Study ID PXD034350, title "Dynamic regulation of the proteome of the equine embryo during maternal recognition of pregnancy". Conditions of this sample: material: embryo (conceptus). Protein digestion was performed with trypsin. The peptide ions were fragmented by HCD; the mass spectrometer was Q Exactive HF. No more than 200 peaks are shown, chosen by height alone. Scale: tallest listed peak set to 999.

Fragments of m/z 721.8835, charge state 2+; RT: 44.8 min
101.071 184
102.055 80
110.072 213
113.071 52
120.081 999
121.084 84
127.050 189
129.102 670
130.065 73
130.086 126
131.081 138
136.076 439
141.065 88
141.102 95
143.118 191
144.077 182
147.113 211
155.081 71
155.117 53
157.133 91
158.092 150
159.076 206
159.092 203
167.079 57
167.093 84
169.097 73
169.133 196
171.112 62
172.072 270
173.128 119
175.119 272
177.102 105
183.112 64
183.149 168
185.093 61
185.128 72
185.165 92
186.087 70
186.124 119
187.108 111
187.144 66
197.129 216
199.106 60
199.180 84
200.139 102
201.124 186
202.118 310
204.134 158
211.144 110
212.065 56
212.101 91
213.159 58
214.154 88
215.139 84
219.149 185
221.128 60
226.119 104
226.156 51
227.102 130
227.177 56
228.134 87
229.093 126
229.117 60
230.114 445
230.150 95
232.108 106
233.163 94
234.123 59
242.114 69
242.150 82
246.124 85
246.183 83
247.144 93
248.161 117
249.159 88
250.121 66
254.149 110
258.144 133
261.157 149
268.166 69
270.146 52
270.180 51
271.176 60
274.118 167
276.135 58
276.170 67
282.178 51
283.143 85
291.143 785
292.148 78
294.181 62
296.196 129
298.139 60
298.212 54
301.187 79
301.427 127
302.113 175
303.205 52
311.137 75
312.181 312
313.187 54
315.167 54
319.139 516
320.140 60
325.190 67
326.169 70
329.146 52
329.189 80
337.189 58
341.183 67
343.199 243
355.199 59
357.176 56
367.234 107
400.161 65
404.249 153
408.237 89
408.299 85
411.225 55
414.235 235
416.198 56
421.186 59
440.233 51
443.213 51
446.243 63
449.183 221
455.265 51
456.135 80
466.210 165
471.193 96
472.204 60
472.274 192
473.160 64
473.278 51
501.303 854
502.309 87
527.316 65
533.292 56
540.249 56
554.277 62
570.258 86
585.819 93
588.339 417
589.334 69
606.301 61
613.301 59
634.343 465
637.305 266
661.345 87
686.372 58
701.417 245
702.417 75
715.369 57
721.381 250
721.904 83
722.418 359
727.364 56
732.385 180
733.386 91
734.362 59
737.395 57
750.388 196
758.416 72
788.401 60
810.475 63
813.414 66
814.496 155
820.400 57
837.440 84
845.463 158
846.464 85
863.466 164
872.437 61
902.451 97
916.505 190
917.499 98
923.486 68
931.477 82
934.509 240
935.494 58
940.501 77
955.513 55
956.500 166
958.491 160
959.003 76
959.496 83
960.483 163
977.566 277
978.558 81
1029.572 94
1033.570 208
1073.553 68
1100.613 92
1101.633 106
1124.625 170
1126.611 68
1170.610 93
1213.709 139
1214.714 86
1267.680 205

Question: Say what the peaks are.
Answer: 147.113 = y1; 248.161 = y2; 404.249 = y4; 501.303 = y5; 588.339 = y6; 701.417 = y7; 814.496 = y8; 977.566 = y9; 1124.625 = y10; 172.072 = b1; 319.139 = b2; 466.210 = b3; 129.102 = y1-H2O; 130.086 = y1-NH3; 230.150 = y2-H2O; 302.113 = b2-NH3; 449.183 = b3-NH3; 144.077 = a1; 291.143 = a2; 242.114 = int. SPG; 254.149 = int. PGV; 258.144 = int. GVT; 341.183 = int. SPGV; 355.199 = int. ISPG; 120.081 = imm F; 136.076 = imm Y; 121.084 = imm F M+1; 292.148 = a2 M+1; 320.140 = b2 M+1; 502.309 = y5 M+1; 702.417 = y7 M+1

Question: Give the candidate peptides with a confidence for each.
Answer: {"(cam)-NFFYIISPGVTK": "fairly confident"}

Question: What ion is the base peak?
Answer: You are looking at imm F at m/z 120.081, which corresponds to the immonium ion of phenylalanine.